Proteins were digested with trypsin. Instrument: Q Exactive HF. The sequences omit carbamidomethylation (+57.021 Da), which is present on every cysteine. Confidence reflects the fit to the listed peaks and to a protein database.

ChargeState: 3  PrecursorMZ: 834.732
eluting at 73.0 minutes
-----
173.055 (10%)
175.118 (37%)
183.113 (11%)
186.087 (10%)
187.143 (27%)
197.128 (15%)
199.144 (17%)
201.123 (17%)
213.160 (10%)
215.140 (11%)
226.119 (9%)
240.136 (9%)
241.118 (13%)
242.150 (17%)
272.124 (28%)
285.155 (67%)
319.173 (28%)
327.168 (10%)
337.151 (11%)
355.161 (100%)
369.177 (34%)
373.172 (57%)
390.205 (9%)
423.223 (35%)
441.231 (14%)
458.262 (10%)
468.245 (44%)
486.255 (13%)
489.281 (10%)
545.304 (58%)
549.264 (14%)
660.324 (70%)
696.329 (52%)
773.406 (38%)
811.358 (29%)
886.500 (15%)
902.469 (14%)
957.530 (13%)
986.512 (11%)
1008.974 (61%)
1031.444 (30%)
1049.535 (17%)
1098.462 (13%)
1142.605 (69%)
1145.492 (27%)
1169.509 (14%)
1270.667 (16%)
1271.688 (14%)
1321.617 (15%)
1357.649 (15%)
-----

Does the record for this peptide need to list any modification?
No.

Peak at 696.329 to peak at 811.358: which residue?
Subtraction gives 115.029, which matches the residue mass of aspartate (D) (115.027).

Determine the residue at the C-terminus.
Residue: arginine (R).

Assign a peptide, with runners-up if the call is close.
GDVTLPAYRGDIVNGYDFTEGSR
Assignment confidence: 0.99

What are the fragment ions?
173.055 b(2), 175.118 y(1), 183.113 int(VT-H2O), 187.143 int(TL-CO), 197.128 int(TL-H2O), 201.123 int(VT), 213.160 int(IV), 215.140 int(TL), 272.124 b(3), 319.173 y(3), 355.161 b(4)-H2O, 373.172 b(4), 458.262 a(5), 468.245 b(5)-H2O, 486.255 b(5), 549.264 y(5), 696.329 y(6), 811.358 y(7), 1008.974 y(18)²⁺, 1031.444 y(9), 1145.492 y(10), 1357.649 y(12)